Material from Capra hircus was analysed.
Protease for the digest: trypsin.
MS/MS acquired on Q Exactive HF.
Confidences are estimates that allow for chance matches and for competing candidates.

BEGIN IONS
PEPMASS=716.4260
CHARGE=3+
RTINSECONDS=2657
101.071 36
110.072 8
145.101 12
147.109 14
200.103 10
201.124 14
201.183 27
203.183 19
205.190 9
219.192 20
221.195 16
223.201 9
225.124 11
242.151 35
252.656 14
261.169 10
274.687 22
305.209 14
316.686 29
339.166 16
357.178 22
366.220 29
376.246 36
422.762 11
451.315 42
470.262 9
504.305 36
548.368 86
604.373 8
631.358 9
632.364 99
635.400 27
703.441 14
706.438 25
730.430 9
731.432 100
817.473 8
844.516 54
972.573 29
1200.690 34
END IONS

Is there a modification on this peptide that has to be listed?
Affirmative: an iTRAQ 8-plex tag on the N-terminus and an iTRAQ 8-plex tag on K14.

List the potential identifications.
[iTRAQ8plex]-AQQVIQLDIQASPK[iTRAQ8plex]
Posterior probability: 99%

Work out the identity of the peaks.
b(4)	731.432
b(3)	632.364
y(2)	548.368
b(5)	844.516
y(1)	451.315
b(1)	376.246
b(2)	504.305
imm. Q	101.071
int IQ	242.151
b(8)	1200.690
b(6)	972.573
y(3)	635.400
y(4)	706.438
y(2)^2+	274.687
int QLD	357.178
a(4)	703.441
whole tag	305.209
int QA	200.103
int IQLD	470.262
a(3)	604.373
y(5)-NH3	817.473